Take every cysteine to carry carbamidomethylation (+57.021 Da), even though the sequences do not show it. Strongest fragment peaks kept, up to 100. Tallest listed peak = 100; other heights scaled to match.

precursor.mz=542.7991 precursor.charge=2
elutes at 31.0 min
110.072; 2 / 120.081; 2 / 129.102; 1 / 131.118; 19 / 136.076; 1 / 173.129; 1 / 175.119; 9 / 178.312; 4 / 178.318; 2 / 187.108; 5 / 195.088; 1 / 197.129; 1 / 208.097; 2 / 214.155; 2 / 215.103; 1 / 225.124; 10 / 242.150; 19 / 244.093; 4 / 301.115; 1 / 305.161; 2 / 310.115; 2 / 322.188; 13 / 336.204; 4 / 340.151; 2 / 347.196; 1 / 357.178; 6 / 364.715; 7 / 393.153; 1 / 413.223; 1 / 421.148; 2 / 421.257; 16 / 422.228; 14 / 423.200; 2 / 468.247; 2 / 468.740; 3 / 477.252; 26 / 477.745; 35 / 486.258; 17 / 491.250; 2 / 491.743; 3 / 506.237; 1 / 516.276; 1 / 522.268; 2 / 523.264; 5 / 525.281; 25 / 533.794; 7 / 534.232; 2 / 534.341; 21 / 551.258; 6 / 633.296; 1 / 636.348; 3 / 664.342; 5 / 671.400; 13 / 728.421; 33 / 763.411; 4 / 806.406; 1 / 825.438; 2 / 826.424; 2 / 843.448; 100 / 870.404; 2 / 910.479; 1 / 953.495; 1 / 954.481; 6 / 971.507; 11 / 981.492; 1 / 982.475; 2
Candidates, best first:
#1 LQDGHLVFR (99%)
Mods: none; Elemental formula: C49H77N15O13; Calculated monoisotopic mass: 1083.5825 Da; Matched intensity: 82%; From protein: Basement membrane-specific heparan sulfate proteoglycan core protein (HSPG2, P98160); Protein positions: 4264-4272; Taxon: Homo sapiens; Order not shown by the fragments: none
Annotated peaks: 110.072 -> imm. H | 120.081 -> imm. F | 175.119 -> y1 | 195.088 -> int GH | 214.155 -> a2 | 225.124 -> b2-NH3 | 242.150 -> b2 | 244.093 -> int QD | 301.115 -> int QDG | 305.161 -> y2-NH3 | 310.115 -> int DGH | 322.188 -> y2 | 336.204 -> y5++ | 340.151 -> b3-NH3 | 357.178 -> b3 | 364.715 -> y6++ | 413.223 -> y7-H2O++ | 421.257 -> y3 | 422.228 -> y7++ | 423.200 -> int DGHL | 477.252 -> y8-H2O++ | 477.745 -> y8-NH3++ | 486.258 -> y8++ | 523.264 -> a5 | 533.794 -> precursor-H2O++ | 534.232 -> b5-NH3 | 534.341 -> y4 | 551.258 -> b5 | 636.348 -> a6 | 664.342 -> b6 | 671.400 -> y5 | 728.421 -> y6 | 763.411 -> b7 | 825.438 -> y7-H2O | 826.424 -> y7-NH3 | 843.448 -> y7 | 910.479 -> b8 | 953.495 -> y8-H2O | 954.481 -> y8-NH3 | 971.507 -> y8

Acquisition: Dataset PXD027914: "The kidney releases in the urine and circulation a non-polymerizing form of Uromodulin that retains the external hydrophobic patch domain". Sample origin: Homo sapiens. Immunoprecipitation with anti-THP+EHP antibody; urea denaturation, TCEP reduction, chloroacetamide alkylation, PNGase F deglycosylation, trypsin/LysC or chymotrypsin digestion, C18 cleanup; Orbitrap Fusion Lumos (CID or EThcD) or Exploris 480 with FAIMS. Recorded for this sample: method: Orbitrap Fusion Lumos, trypsin digest, EThcD. Digestion protease: trypsin. Tandem mass spectra were obtained by HCD.